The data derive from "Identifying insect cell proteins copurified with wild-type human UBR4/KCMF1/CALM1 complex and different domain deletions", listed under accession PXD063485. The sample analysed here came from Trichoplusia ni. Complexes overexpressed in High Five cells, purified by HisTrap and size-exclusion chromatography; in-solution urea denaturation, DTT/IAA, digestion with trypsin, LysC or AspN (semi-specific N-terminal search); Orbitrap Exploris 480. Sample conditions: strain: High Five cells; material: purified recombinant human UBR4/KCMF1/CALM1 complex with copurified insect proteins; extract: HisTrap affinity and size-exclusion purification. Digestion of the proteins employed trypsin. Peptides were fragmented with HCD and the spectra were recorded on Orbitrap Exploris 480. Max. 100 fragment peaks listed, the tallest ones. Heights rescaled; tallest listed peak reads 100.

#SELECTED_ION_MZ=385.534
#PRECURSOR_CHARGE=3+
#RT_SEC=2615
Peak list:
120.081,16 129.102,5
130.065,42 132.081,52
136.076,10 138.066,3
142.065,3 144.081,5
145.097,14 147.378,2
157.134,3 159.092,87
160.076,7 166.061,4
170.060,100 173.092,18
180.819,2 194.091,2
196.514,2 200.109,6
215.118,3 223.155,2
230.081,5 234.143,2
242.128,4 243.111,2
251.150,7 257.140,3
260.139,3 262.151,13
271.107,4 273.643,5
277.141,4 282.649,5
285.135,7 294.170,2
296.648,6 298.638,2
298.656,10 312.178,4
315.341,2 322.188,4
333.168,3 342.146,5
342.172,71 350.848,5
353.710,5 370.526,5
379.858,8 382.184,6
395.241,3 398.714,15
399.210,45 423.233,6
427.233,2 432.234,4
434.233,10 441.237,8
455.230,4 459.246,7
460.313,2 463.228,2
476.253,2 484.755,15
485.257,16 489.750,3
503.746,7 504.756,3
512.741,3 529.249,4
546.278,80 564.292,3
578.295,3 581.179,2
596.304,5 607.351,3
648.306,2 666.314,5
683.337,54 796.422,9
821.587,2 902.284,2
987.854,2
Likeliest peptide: WTAIHFHRS
Probability correct: 0.99
PTMs: none | Calculated monoisotopic mass: 1153.5781 Da | Explained intensity: 59% | Source protein: calcium/calmodulin-dependent protein kinase (LOC113502491, A0A7E5WIA4) | Taxon: Trichoplusia ni | Precursor neutral mass: 1153.580 Da | Order taken from the database: R8-S9
Fragment ions:
m/z 120.081: immonium F
m/z 145.097: internal TA-CO
m/z 159.092: immonium W
m/z 173.092: internal TA
m/z 200.109: y3++
m/z 223.155: internal IH-CO
m/z 251.150: internal IH
m/z 257.140: internal HF-CO
m/z 260.139: a2
m/z 262.151: y2
m/z 273.643: y4++
m/z 285.135: internal HF
m/z 294.170: internal HR
m/z 322.188: internal AIH
m/z 333.168: y5-H2O++
m/z 342.172: y5++
m/z 379.858: prec-NH3+++
m/z 382.184: y3-NH3
m/z 398.714: y6++
m/z 399.210: y3
m/z 423.233: internal TAIH
m/z 434.233: y7++
m/z 441.237: internal FHR
m/z 484.755: y8++
m/z 485.257: y8++ M+1
m/z 529.249: y4-NH3
m/z 546.278: y4
m/z 578.295: internal HFHR
m/z 666.314: y5-NH3
m/z 683.337: y5
m/z 796.422: y6